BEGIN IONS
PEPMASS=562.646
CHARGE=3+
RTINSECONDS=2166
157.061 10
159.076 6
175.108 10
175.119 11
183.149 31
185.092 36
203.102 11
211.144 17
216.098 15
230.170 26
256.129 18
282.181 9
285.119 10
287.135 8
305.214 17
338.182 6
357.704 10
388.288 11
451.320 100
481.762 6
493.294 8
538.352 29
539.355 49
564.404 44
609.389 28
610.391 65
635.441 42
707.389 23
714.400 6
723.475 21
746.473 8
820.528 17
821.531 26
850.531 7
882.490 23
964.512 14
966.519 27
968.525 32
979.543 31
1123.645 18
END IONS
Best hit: (+304.21)-STVDPPAPSAGR(+14.02)GR
Estimated probability: 35%
Other contenders: nothing close
Assignments:
* 175.119 = y1
* 305.214 = cleaved tag
* 357.704 = y7²⁺
* 481.762 = y10-NH3²⁺
* 493.294 = b2
* 707.389 = b4
* 714.400 = y7
* 882.490 = y9
* 979.543 = y10

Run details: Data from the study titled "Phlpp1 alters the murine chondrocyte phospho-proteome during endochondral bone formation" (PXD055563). The specimen is from Mus musculus. Sample details: material: chondrocytes; extract: total protein (unenriched); fraction: 07. Proteins were cut into peptides with trypsin. Acquisition instrument: Orbitrap Fusion Lumos.